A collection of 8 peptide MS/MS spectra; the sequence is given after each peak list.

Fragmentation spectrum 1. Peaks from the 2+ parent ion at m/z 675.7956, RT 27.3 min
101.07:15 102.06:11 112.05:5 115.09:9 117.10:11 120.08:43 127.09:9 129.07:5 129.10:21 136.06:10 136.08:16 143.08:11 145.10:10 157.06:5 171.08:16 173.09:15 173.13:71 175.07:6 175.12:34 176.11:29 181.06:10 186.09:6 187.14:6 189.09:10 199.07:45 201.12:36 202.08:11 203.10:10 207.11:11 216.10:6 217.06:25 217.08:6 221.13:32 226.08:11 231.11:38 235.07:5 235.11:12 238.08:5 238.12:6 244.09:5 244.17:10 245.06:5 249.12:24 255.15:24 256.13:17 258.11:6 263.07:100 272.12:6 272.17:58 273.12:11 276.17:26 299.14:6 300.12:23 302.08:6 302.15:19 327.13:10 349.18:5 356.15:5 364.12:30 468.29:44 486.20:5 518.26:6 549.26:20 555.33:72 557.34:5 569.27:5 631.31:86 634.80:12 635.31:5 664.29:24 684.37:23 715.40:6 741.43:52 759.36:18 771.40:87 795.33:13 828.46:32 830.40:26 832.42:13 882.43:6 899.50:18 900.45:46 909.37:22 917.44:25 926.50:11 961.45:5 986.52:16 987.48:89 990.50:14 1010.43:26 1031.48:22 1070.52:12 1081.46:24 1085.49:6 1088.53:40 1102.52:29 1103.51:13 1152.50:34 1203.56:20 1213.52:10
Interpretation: M[Oxidation]DTSESESPVPR, probability 99%
Molecular formula: C53H87N15O24S; Stretches of unproven order: P9-V10
Annotated peaks:
102.06 Imm-E
175.12 y1
199.07 b2-CH4SO
235.07 a2
245.06 b2-H2O
255.15 y2-NH3
263.07 b2
272.17 y2
300.12 b3-CH4SO
364.12 b3
468.29 y4
555.33 y5
684.37 y6
771.40 y7
882.43 y8-H2O
900.45 y8
987.48 y9
1070.52 y10-H2O
1088.53 y10
1203.56 y11

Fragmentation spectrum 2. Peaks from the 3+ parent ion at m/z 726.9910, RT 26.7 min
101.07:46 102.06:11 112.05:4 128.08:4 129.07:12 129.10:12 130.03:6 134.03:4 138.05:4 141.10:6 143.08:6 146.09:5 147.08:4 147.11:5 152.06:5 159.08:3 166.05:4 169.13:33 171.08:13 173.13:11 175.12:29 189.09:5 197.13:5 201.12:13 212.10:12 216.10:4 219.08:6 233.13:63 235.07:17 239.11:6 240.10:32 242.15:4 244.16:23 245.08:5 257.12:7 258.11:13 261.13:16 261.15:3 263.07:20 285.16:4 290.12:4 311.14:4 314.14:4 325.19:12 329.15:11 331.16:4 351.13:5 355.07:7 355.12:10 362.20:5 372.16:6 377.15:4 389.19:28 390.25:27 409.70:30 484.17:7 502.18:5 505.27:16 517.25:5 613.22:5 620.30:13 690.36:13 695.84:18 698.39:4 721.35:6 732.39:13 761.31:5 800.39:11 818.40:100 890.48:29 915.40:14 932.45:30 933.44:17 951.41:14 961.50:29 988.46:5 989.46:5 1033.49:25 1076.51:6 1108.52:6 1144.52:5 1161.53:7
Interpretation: M[Oxidation]LQQDEEQQTNPTDDSKR, probability 99%
Molecular formula: C85H139N27O38S; Stretches of unproven order: M1-L2, D5-E6, E7-Q8, S16-K17
Annotated peaks:
101.07 Imm-Q
102.06 Imm-E
175.12 y1
197.13 b2-CH4SO
212.10 NP internal
216.10 TN internal
233.13 a2
240.10 EQ-H2O internal
242.15 LQ internal
245.08 DE internal
257.12 QQ internal
258.11 EQ internal
261.13 b2
314.14 PTD internal
325.19 b3-CH4SO
331.16 DSK internal
372.16 b3-NH3
389.19 b3
390.25 y3
409.70 y7(2+)
505.27 y4
517.25 b4
620.30 y5
721.35 y6
761.31 b6
800.39 y7-H2O
818.40 y7
915.40 y8-NH3
932.45 y8
951.41 y16-NH3(2+)
1033.49 y9
1144.52 y10-NH3
1161.53 y10

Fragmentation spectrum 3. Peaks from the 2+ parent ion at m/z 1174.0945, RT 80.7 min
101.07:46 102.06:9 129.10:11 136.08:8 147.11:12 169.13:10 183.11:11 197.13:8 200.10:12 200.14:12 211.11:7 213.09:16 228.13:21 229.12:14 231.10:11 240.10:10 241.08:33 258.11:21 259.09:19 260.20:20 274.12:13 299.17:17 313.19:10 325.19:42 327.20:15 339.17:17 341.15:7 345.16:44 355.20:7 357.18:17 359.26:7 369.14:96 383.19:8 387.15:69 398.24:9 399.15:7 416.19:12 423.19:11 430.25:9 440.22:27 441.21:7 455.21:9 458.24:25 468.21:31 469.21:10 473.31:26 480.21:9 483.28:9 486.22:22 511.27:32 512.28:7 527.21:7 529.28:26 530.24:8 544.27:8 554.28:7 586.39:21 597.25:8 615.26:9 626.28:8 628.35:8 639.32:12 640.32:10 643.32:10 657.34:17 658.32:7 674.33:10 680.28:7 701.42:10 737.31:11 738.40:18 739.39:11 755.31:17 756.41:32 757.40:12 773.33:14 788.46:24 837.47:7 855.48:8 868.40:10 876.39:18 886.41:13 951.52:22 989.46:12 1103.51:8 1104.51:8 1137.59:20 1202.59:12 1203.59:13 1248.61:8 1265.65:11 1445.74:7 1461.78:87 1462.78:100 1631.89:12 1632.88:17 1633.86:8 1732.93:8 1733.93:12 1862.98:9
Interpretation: EEQVETGLPVQWYSDINVIK, probability 99%
Molecular formula: C106H163N25O35; Stretches of unproven order: P9-V10
Annotated peaks:
101.07 Imm-Q
102.06 a1
129.10 y1-H2O
136.08 Imm-Y
147.11 y1
231.10 a2
241.08 b2-H2O
259.09 b2
260.20 y2
325.19 PVQ internal
327.20 INV internal
339.17 EQV-H2O internal
357.18 EQV internal
359.26 y3
369.14 b3-H2O
387.15 b3
468.21 b4-H2O
473.31 y4
486.22 b4
511.27 PVQW internal
586.39 y5
597.25 b5-H2O
615.26 b5
701.42 y6
755.31 b7-H2O
773.33 b7
788.46 y7
868.40 b8-H2O
886.41 b8
951.52 y8
1137.59 y9
1265.65 y10
1461.78 y12
1462.78 y12 13C
1631.89 y14
1632.88 y14 13C
1732.93 y15
1733.93 y15 13C

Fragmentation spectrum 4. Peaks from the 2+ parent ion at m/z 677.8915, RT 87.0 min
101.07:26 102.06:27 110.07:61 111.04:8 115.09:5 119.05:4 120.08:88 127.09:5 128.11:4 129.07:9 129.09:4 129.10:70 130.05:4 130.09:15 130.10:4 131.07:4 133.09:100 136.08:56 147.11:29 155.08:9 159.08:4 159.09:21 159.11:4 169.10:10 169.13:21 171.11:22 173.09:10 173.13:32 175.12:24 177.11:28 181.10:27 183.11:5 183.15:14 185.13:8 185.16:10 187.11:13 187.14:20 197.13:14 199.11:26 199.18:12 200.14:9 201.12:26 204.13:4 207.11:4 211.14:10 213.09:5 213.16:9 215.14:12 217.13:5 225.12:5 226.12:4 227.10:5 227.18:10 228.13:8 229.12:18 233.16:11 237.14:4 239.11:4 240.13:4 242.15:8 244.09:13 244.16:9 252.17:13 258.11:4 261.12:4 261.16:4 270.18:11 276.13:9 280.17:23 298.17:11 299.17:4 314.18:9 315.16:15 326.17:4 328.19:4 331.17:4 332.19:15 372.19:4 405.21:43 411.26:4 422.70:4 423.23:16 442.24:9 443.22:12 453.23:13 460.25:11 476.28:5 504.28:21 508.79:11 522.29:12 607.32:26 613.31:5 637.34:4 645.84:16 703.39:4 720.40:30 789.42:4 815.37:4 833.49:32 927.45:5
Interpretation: [Gln->pyro-Glu]-QLPTVILFQQGK, probability 99%
Molecular formula: C64H103N15O17; Stretches of unproven order: Q1-L2, P3-T4
Annotated peaks:
101.07 Imm-Q
120.08 Imm-F
129.10 y1-H2O
130.09 y1-NH3
147.11 y1
187.11 y2-NH3
197.13 a2
204.13 y2
207.11 b2-H2O
225.12 b2
280.17 PTV-H2O internal
298.17 PTV internal
315.16 y3-NH3
332.19 y3
405.21 b4-H2O
411.26 LPTV internal
423.23 b4
442.24 y4-H2O
443.22 y4-NH3
460.25 y4
504.28 b5-H2O
508.79 y9-NH3(2+)
522.29 b5
607.32 y5
720.40 y6
833.49 y7

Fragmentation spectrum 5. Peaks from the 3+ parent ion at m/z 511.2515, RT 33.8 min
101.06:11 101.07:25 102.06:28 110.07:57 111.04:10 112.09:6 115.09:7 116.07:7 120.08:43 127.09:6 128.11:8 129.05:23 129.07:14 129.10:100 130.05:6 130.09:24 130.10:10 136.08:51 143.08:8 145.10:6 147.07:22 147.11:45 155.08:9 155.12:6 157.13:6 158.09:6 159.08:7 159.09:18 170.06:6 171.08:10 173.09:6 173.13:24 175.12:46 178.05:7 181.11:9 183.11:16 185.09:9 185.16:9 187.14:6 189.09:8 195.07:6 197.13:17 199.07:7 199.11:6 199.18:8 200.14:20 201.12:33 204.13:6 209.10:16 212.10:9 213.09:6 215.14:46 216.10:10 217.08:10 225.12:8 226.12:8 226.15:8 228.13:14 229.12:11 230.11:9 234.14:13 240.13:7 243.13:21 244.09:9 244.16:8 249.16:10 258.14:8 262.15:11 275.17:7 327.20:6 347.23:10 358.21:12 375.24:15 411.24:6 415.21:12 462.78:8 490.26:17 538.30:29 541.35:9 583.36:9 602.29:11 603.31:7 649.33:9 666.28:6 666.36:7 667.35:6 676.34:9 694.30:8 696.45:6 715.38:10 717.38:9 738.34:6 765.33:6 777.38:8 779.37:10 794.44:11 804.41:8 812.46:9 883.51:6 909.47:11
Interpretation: KYESGEATQYISR, probability 90%
Molecular formula: C66H102N18O24; Stretches of unproven order: K1-E6
Annotated peaks:
101.07 Imm-Q
102.06 Imm-E
112.09 Imm-R-NH3
136.08 Imm-Y
158.09 y1-NH3
175.12 y1
262.15 y2
358.21 y3-NH3
375.24 y3
538.30 y4
649.33 y5-NH3
666.36 y5
694.30 b6
765.33 b7

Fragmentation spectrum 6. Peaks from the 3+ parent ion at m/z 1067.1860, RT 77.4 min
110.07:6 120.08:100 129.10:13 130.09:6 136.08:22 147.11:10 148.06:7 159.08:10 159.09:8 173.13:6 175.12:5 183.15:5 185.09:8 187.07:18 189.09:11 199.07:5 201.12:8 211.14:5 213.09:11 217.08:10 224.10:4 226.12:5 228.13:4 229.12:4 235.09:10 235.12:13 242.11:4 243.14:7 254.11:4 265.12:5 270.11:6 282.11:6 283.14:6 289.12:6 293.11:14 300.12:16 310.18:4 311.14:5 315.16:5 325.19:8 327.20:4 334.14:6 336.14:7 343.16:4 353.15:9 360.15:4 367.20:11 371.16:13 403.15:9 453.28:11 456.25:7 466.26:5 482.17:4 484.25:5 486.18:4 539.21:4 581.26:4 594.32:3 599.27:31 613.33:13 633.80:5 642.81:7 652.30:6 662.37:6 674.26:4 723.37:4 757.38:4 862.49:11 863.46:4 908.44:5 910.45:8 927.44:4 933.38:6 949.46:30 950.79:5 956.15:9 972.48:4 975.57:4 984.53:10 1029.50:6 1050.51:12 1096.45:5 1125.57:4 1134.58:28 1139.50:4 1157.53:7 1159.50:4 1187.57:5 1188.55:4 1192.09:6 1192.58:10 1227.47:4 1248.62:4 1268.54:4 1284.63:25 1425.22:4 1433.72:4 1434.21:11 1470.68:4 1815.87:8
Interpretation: DAFPDSALDPLNKPTFWPHTPEEQVGYK, probability 99%
Molecular formula: C148H211N35O45; Stretches of unproven order: D1-A2, P4-A7, P10-L11, P14-F16, P21-E22
Annotated peaks:
110.07 Imm-H
120.08 Imm-F
129.10 y1-H2O
130.09 y1-NH3
136.08 Imm-Y
147.11 y1
159.08 a2
159.09 Imm-W
183.15 PL-CO internal
185.09 PD-CO internal
187.07 b2
201.12 LD-CO internal
211.14 PL internal
213.09 PD internal
228.13 LN internal
229.12 LD internal
235.12 PH internal
243.14 NK internal
282.11 PDS-H2O internal
300.12 PDS internal
310.18 y2
325.19 PLN internal
327.20 KPT internal
334.14 b3
360.15 FPD internal
367.20 y3
371.16 PDSA internal
453.28 PLNK internal
466.26 y4
594.32 y5
599.27 PDSALD internal
633.80 y11-H2O(2+)
642.81 y11(2+)
723.37 y6
908.44 y15(2+)
949.46 y8
972.48 y16(2+)
1029.50 y17(2+)
1050.51 y9
1125.57 y19-H2O(2+)
1134.58 y19(2+)
1187.57 y10
1192.09 y20(2+)
1248.62 y21(2+)
1284.63 y11
1433.72 y25(2+)
1434.21 y25(2+) 13C
1470.68 y12
1815.87 y15

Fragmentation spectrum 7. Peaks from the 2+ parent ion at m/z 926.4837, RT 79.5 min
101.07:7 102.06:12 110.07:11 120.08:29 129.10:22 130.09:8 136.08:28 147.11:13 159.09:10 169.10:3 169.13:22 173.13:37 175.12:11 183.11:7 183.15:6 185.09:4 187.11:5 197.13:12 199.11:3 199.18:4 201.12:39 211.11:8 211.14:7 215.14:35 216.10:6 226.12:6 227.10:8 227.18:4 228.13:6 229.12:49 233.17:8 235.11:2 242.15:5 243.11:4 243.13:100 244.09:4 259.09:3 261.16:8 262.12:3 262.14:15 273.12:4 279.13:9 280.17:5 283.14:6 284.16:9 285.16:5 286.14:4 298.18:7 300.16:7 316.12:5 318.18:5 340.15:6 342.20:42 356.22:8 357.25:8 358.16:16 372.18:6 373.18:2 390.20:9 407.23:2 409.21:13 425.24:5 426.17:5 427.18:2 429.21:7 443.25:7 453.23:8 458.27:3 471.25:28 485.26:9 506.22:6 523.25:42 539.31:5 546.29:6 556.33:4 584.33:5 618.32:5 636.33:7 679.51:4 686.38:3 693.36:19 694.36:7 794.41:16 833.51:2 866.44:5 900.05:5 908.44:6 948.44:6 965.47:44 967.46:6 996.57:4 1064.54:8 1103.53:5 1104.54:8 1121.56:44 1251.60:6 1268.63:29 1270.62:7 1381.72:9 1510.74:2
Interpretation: LEVELFGVGNTGINFDK, probability 90%
Molecular formula: C84H130N20O27; Stretches of unproven order: L1-E2
Annotated peaks:
102.06 Imm-E
120.08 Imm-F
129.10 y1-H2O
130.09 y1-NH3
147.11 y1
201.12 EV-CO internal
211.11 EV-H2O internal
215.14 a2
216.10 NT internal
228.13 IN internal
229.12 EV internal
233.17 LF-CO internal
243.13 b2
261.16 LF internal
262.12 NF internal
262.14 y2
273.12 GNT internal
318.18 LFG internal
340.15 EVE-H2O internal
342.20 b3
358.16 EVE internal
390.20 ELF internal
409.21 y3
453.23 b4-H2O
471.25 b4
506.22 y4-NH3
523.25 y4
556.33 a5
584.33 b5
618.32 y5-H2O
636.33 y5
693.36 y6
794.41 y7
908.44 y8
948.44 y9-NH3
965.47 y9
1064.54 y10
1104.54 y11-NH3
1121.56 y11
1251.60 y12-NH3
1268.63 y12
1381.72 y13
1510.74 y14

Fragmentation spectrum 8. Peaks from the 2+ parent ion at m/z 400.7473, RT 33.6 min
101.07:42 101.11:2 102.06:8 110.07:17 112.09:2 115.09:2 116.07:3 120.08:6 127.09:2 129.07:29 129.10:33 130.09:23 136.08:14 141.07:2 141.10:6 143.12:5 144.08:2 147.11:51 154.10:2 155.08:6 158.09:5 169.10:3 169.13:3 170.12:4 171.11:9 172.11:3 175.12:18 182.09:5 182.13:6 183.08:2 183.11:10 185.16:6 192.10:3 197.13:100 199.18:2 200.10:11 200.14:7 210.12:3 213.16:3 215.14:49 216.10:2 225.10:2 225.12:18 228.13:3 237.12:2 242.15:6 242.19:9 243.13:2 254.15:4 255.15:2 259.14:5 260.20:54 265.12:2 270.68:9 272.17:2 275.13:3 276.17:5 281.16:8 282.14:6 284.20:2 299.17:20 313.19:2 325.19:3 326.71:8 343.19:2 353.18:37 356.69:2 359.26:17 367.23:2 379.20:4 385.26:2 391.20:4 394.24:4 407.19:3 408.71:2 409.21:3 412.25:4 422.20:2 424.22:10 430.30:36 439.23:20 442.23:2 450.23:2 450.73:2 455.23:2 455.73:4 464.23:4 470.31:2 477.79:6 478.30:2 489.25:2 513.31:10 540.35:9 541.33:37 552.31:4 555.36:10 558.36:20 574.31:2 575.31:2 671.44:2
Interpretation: EIQAVLK, probability 99%
Molecular formula: C36H65N9O11; Stretches of unproven order: none
Annotated peaks:
101.07 Imm-Q
101.11 Imm-K
102.06 a1
129.10 y1-H2O
130.09 y1-NH3
147.11 y1
215.14 a2
225.12 b2-H2O
242.19 y2-H2O
243.13 b2
260.20 y2
284.20 AVL internal
299.17 QAV internal
313.19 IQA internal
353.18 b3-H2O
359.26 y3
412.25 IQAV internal
424.22 b4-H2O
430.30 y4
442.23 b4
541.33 y5-NH3
558.36 y5
671.44 y6

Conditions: Biological source: Drosophila melanogaster. Proteins were cut into peptides with trypsin. Instrument: Q Exactive, HCD.